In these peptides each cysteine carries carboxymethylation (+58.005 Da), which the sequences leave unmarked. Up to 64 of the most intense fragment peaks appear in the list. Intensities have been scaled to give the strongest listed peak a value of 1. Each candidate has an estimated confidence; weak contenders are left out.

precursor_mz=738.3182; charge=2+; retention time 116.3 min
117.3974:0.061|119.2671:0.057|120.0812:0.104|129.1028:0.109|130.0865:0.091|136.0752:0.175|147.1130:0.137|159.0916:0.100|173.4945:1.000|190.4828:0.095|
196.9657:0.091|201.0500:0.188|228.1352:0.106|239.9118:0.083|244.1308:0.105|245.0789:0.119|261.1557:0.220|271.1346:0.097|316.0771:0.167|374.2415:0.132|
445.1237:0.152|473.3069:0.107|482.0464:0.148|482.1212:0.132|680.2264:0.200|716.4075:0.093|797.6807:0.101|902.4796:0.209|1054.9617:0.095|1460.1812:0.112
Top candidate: [Formyl]-GDDEEWNEVLNK
Estimated probability: 0.90
Modified residues: formylation on the N-terminus | Molecular formula: C62H90N16O26 | Calculated monoisotopic mass: 1474.6212 Da | Backbone bonds with an ion: 9 of 11 | Source protein: RNA cytidine acetyltransferase (NAT10, Q9H0A0) | Position in protein: 967-978 | Observed mass: 1474.622 Da | Stretches of unproven order: G1-D2, N7-E8
Peak labels:
129.1028	y1-H2O
130.0865	y1-NH3
147.1130	y1
159.0916	imm W
201.0500	b2
244.1308	y2-NH3
261.1557	y2
316.0771	b3
374.2415	y3
445.1237	b4
473.3069	y4
716.4075	y6
902.4796	y7

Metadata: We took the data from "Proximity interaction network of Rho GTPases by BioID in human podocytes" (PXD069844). The biological source of the sample is Homo sapiens. The sample: material: immortalized podocytes, streptavidin pulldown. The protease used was trypsin. Source instrument: Orbitrap Fusion.